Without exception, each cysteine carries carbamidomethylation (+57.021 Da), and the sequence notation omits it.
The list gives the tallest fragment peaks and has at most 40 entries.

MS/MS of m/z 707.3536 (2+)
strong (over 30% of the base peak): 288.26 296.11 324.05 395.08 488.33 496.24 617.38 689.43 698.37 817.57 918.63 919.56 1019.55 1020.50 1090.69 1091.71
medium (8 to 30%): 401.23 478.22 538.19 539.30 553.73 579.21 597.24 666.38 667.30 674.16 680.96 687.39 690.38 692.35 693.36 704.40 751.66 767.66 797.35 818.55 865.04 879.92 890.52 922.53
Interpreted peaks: 288.26 is y2; 401.23 is y3; 488.33 is y4; 617.38 is y5; 704.40 is y6; 817.57 is y7; 918.63 is y8; 1019.55 is y9; 1090.69 is y10; 324.05 is b2; 395.08 is b3; 496.24 is b4; 597.24 is b5; 797.35 is b7; 687.39 is y6-NH3; 478.22 is b4-H2O; 579.21 is b5-H2O; 692.35 is b6-H2O; 296.11 is a2; 698.37 is p-H2O++; 818.55 is y7 M+1; 919.56 is y8 M+1; 1020.50 is y9 M+1; 1091.71 is y10 M+1
Proposed peptides:
1) CYATTLSESLIR (prob. 0.99)
PTMs: only the fixed ones; Monoisotopic mass: 1412.6970 Da; Precursor error: -3.1 ppm; Share of listed intensity explained: 75%; Cleavages seen: 9 of 11; Measured neutral mass: 1412.693 Da; Residues the ladder does not order: C1-Y2, I11-R12

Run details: The specimen is from Cutibacterium granulosum DSM 20700. enzyme=trypsin. MS2 spectra: CID, acquired on Orbitrap Fusion Lumos. Expect fragment mass errors of up to 0.5 m/z.